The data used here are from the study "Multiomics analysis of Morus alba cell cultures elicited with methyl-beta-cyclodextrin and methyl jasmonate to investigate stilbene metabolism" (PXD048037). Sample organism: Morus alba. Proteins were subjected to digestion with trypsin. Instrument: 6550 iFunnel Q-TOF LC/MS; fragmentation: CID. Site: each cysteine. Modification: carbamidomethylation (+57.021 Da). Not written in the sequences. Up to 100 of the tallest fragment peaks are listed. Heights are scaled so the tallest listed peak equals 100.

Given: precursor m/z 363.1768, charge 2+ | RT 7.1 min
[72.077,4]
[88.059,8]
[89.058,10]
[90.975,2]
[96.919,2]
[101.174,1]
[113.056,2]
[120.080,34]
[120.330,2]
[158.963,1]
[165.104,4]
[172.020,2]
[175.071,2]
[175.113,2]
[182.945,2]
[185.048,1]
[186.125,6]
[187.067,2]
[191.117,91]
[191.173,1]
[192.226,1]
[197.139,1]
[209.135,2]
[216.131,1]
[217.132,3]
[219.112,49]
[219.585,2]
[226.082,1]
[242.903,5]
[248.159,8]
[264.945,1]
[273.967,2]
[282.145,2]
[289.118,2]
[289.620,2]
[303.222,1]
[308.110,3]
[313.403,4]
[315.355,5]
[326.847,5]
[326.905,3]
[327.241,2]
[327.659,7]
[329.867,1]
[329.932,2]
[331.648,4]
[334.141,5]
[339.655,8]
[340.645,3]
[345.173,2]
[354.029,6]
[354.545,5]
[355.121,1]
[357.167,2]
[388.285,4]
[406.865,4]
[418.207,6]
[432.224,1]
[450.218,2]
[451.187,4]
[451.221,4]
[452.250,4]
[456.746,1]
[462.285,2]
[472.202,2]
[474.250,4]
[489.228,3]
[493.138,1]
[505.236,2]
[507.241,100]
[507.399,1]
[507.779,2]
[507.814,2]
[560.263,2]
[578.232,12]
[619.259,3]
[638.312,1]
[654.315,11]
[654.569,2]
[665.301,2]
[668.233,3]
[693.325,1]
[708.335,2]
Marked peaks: 120.080 (imm(F)); 175.071 (internal SS); 191.117 (a2); 216.131 (y2-H2O); 219.112 (b2); 327.659 (y6(2+)); 334.141 (internal FGE); 450.218 (y4); 489.228 (y5-H2O); 507.241 (y5); 654.315 (y6)
Assignment: AFGESSK - 50%